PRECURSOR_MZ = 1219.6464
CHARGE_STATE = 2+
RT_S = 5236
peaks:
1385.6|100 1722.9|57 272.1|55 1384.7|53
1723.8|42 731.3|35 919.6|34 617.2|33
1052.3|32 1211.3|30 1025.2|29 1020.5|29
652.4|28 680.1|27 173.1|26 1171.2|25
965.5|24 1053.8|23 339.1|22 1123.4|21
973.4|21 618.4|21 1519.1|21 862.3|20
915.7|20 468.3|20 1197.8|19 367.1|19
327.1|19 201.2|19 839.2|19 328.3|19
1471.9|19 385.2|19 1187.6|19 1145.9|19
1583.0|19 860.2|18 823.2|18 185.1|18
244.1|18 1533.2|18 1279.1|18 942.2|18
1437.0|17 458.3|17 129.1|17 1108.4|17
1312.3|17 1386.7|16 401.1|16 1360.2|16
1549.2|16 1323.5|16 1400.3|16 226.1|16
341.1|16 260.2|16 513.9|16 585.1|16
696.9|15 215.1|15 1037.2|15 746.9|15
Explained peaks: y1-H2O at 129.1, a2 at 173.1, b2 at 201.2, a3 at 244.1, y2 at 260.2, b3 at 272.1, b4-H2O at 367.1, b4 at 385.2, a5 at 458.3, b5-H2O at 468.3, y5 at 617.2, y6 at 731.3, y8 at 973.4, y12 at 1384.7, y15 at 1722.9, y15 13C at 1723.8
Call: SLAITTEPQLPNTVIENPEMLK, 90%
PTMs: none | Bonds covered: 9 of 21 | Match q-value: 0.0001 | Order not shown by the fragments: S1-L2, T5-E7, P8-L10, P11-V14, I15-E16, P18-M20, L21-K22

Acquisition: Sample organism: Xenopus laevis. Protease used: trypsin. Which instrument and fragmentation? Orbitrap Fusion and HCD. Fragment tolerance: 0.5 m/z.